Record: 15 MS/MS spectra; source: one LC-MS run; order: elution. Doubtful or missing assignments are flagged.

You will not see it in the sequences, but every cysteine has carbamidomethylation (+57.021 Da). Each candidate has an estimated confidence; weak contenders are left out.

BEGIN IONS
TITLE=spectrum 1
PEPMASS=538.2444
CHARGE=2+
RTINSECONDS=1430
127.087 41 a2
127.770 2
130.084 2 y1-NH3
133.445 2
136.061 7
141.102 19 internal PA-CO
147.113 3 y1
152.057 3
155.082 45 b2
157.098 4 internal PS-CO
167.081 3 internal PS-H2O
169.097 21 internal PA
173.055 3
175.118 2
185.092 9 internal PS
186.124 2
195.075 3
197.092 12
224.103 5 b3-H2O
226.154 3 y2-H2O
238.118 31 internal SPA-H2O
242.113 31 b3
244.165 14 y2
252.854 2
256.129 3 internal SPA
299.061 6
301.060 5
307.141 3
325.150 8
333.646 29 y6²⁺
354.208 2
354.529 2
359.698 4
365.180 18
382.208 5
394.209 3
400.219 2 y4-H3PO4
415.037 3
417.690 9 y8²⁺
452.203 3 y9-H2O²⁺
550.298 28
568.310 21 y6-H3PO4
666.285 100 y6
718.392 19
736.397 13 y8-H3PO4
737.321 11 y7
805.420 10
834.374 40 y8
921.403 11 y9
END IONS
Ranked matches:
- GPSPAPASS[Phospho]PK	moderate, 80%
- GPSPAPAS[Phospho]SPK	very weak, 15%

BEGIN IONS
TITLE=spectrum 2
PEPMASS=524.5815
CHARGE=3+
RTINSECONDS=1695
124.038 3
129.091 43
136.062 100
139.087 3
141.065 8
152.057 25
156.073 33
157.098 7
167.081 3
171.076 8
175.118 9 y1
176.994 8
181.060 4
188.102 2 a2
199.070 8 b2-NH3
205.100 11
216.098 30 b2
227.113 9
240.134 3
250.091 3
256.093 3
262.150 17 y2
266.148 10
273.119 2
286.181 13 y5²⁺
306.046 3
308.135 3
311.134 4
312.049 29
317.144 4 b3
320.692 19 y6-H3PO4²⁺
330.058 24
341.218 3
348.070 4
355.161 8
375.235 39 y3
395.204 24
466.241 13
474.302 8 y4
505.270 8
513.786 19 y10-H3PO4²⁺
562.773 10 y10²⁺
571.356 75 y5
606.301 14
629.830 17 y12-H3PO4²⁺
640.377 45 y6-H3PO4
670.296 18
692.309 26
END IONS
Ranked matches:
- TNTMNGSKS[Phospho]PVISR	very strong, 98%
Monoisotopic mass: 1570.7175 Da

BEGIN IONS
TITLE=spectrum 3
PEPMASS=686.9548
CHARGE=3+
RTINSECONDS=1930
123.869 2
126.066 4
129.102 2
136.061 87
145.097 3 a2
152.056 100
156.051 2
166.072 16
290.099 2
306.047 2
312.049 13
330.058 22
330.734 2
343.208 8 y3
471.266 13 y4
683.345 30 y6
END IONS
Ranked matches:
- ATPGHTGCLS[Phospho]PGCPDQPAR	weak, 45%
- AT[Phospho]PGHTGCLSPGCPDQPAR	very weak, 10%

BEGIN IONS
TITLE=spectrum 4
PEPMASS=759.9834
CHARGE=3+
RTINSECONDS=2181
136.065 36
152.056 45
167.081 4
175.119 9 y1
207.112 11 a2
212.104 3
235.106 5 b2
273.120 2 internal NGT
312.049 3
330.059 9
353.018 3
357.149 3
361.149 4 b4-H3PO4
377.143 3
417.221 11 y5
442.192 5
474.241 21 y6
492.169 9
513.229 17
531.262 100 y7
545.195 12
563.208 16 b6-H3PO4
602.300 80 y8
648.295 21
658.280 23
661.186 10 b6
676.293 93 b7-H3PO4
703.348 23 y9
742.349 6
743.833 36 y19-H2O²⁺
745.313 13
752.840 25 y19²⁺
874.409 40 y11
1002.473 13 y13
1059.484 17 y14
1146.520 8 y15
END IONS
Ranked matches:
- AYS[Phospho]GSDLPSSSSGGANGTAGGGGGAR	weak, 60%
- AYSGS[Phospho]DLPSSSSGGANGTAGGGGGAR	weak, 40%

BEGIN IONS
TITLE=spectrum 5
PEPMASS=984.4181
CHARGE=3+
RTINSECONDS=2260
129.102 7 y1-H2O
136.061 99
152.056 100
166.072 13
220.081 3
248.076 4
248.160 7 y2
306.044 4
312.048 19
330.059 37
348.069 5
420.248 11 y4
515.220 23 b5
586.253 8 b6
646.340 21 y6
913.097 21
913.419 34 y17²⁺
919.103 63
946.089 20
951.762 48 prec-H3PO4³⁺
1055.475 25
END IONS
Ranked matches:
- RGEGDAPFS[Phospho]EPGTTSTQRPSS[Phospho]PETATK	very weak, 30%
- RGEGDAPFS[Phospho]EPGTTSTQRPS[Phospho]SPETATK	very weak, 5%
- RGEGDAPFS[Phospho]EPGTTS[Phospho]TQRPSSPETATK	very weak, 5%

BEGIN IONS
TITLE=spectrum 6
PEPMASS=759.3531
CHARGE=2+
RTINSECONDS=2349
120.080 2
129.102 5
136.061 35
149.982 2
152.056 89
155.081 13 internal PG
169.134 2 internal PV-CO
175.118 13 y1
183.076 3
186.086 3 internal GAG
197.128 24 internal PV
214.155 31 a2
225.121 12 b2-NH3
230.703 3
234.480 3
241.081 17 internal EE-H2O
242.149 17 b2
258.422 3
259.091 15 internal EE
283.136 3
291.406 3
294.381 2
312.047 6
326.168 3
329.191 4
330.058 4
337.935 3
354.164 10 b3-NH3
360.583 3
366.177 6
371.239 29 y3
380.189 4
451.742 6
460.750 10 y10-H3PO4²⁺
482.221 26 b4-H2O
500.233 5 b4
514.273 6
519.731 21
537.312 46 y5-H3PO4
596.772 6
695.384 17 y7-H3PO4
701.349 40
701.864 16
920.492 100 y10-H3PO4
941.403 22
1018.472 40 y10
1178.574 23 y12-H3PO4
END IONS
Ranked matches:
- QLEEPGAGTPS[Phospho]PVR	strong, 90%
Monoisotopic mass: 1516.6923 Da

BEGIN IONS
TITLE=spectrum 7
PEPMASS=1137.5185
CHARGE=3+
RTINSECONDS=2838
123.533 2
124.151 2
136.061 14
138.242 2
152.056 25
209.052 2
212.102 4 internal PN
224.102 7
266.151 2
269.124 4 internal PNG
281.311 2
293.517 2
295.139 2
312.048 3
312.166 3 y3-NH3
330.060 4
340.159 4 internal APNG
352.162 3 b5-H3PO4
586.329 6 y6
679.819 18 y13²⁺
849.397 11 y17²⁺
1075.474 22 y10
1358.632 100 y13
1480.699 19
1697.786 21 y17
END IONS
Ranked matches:
- GAPGS[Phospho]PTQERPAGGLGEAPNGAPSVCAEEGSLGPR	weak, 55%
- GAPGSPT[Phospho]QERPAGGLGEAPNGAPSVCAEEGSLGPR	very weak, 5%

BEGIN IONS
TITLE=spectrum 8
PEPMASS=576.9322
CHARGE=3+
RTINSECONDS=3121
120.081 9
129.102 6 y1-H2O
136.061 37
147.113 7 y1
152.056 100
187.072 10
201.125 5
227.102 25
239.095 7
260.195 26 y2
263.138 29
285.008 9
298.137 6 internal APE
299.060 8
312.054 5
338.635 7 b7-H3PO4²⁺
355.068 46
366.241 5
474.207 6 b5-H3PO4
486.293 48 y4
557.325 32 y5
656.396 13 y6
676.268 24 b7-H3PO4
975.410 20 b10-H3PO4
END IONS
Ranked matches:
- [Acetyl]-AS[Phospho]PGHSDLGEVAPEIK	moderate, 80%
- [Acetyl]-ASPGHS[Phospho]DLGEVAPEIK	very weak, 5%

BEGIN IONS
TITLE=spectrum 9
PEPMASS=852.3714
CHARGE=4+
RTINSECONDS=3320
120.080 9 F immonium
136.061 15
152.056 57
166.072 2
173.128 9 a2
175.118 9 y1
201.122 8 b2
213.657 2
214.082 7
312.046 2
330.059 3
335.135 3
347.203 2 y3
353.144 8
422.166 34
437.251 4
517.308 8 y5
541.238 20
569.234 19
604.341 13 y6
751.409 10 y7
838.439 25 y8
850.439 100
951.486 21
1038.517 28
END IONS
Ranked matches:
- SLTDPS[Phospho]QESHTEAISDAETSSSDISFSGIATR	very weak, 10%
- SLTDPSQESHTEAISDAETSSS[Phospho]DISFSGIATR	very weak, 5%
- SLTDPSQES[Phospho]HTEAISDAETSSSDISFSGIATR	very weak, 5%
- SLTDPSQESHTEAIS[Phospho]DAETSSSDISFSGIATR	very weak, 5%

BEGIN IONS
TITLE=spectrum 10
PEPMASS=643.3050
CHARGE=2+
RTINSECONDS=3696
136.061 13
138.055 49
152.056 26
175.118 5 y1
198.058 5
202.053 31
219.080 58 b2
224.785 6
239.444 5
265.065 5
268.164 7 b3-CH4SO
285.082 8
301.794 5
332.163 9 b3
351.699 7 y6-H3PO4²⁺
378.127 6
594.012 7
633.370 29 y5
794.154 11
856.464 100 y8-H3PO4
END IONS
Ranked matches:
- AM[Oxidation]LPGS[Phospho]PLFTR	very strong, 99%
Monoisotopic mass: 1284.5938 Da

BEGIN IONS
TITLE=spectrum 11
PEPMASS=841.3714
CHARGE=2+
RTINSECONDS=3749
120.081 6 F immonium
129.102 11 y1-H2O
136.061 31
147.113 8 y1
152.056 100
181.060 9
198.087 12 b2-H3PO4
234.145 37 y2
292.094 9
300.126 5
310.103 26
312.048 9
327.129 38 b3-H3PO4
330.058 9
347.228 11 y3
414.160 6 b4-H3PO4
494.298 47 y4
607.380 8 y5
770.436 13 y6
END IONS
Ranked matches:
- S[Phospho]QESDGVEYIFISK	strong, 95%
Monoisotopic mass: 1680.7284 Da

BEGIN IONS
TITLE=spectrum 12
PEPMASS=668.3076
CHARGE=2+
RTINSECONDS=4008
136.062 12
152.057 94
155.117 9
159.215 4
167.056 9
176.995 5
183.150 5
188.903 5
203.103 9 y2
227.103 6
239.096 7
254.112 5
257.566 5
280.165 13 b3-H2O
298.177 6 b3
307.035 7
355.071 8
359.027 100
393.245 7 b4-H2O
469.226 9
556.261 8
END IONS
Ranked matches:
- SLPLS[Phospho]PELESSP	very weak, 25%
- SLPLSPELES[Phospho]SP	very weak, 15%
- SLPLSPELESS[Phospho]P	very weak, 10%
- S[Phospho]LPLSPELESSP	very weak, 5%

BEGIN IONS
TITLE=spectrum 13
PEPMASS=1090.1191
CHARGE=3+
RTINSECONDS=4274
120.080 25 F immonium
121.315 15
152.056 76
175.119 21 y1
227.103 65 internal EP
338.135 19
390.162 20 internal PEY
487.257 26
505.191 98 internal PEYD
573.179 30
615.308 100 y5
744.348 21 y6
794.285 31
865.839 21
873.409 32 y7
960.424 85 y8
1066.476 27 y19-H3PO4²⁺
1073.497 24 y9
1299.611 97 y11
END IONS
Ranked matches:
- YEEPEYDIPAFGFDS[Phospho]EPELSEEPVEDR	moderate, 80%
- YEEPEY[Phospho]DIPAFGFDSEPELSEEPVEDR	very weak, 10%

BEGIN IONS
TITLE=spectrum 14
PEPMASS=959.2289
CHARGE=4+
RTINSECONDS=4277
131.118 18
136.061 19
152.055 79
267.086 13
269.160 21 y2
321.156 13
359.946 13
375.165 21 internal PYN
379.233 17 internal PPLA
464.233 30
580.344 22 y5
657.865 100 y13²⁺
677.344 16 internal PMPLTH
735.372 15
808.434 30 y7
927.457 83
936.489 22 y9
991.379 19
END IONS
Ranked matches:
- LQGELLPTYTHYLPPGS[Phospho]PTPYNPPLAGAPMPLTHL	very weak, 20%
- LQGELLPTYTHYLPPGSPT[Phospho]PYNPPLAGAPMPLTHL	very weak, 10%
- LQGELLPTYTHY[Phospho]LPPGSPTPYNPPLAGAPMPLTHL	very weak, 10%
- LQGELLPTY[Phospho]THYLPPGSPTPYNPPLAGAPMPLTHL	very weak, 10%

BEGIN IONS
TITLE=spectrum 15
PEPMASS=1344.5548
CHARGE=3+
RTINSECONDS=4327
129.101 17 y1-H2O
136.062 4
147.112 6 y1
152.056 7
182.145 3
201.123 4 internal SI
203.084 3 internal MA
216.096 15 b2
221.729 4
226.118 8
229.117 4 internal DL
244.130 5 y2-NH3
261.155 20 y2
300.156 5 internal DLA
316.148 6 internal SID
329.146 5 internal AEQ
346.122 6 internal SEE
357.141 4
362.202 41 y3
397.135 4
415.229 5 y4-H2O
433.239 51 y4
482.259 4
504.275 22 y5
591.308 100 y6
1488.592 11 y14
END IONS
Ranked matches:
- SQSEESASAFSADDLMSIDLAEQMANDS[Phospho]DDSISAATNK	very weak, 30%
- SQSEESASAFSADDLMSIDLAEQMANDSDDS[Phospho]ISAATNK	very weak, 20%

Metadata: Organism: Homo sapiens. Proteomic and phosphoproteomic profiling of a panel of AML, esophageal and hepatocellular carcinoma cell lines, each grown in three independent cultures, to train a machine learning model that ranks anti-cancer drugs by efficacy. Runs are basal profiles without drug treatment. enzyme=trypsin. Analysis was carried out on Q Exactive Plus.